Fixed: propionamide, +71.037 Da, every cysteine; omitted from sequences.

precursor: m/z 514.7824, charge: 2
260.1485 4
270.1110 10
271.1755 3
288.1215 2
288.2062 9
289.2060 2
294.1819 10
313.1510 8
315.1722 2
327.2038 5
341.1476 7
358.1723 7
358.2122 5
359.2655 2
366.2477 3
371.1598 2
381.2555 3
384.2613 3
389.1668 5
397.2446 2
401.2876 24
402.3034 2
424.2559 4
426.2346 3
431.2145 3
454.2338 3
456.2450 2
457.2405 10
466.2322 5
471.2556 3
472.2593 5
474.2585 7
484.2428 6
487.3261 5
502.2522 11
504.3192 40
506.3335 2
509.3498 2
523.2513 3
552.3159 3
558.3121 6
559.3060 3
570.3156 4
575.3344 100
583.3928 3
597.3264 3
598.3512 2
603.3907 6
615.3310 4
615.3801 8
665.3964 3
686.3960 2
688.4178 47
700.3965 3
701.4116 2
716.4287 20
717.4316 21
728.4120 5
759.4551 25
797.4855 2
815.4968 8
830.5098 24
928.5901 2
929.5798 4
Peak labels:
* 288.2062 = y2+ +LR
* 401.2876 = y3+ +L
* 575.3344 = y4+ +C
* 688.4178 = y5+ +L
* 759.4551 = y6+ +A
* 270.1110 = b3+ +(pyro)-QSA
* 341.1476 = b4+ +A
* 454.2338 = b5+ +L
* 271.1755 = y2-NH3+
* 384.2613 = y3-NH3+
* 558.3121 = y4-NH3+
* 313.1510 = a4+
* 426.2346 = a5+
* 472.2593 = int(ALCL)
Peptide matches: {"(pyro)-QSAALCLLR": "high, 99%"}
Molecular formula: C44H77N13O13S | Theoretical neutral mass: 1027.5485 Da | Mass error: +1.7 ppm | Matched intensity: 47% | Bonds covered: 5 of 8 | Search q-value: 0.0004 | Order not fixed by the main ion series: Q1-A3, L8-R9
Likely co-fragmented peptide: ITSEALLVTQQLVK (3+, m/z 514.98): y3+ 359.2655, b4+ 431.2145, y4+ 487.3261, b5+ 502.2522, y6+ 716.4287, y7+ 815.4968, y8+ 928.5901

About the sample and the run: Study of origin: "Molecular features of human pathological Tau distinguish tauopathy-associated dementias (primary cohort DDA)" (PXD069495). This one is from Homo sapiens. Cleaved with trypsin. Data were collected on timsTOF Pro.